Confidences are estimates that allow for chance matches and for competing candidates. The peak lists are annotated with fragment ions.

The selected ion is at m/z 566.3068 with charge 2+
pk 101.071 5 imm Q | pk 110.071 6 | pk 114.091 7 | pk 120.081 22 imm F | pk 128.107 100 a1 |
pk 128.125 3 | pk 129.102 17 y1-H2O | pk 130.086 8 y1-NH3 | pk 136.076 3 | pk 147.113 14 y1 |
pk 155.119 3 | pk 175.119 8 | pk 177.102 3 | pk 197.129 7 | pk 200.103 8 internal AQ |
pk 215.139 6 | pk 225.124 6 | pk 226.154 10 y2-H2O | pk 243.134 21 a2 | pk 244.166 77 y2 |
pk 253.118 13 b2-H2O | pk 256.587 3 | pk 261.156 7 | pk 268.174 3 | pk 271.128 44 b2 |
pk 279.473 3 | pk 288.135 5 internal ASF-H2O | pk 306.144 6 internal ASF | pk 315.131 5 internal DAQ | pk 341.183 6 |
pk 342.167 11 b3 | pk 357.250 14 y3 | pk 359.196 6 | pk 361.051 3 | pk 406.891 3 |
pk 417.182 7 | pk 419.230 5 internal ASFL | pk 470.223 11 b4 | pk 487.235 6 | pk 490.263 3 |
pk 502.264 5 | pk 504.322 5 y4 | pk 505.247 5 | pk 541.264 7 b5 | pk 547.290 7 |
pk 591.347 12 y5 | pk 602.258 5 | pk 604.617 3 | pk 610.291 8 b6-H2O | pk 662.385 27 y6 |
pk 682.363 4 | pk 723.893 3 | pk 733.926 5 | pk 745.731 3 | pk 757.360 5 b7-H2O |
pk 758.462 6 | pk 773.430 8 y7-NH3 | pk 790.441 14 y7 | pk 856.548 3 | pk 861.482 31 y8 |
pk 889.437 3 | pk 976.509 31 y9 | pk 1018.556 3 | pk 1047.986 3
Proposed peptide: [Acetyl]-LDAQASFLPK (very strong, 99%)
Mods: acetylation on the N-terminus; Error: +1.7 ppm; Cleavages seen: 9 of 9; Protein's organism: Homo sapiens; Precursor neutral mass: 1130.599 Da

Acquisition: The sample comes from Homo sapiens. Proteins were cut into peptides with trypsin. Fragmentation mode: HCD.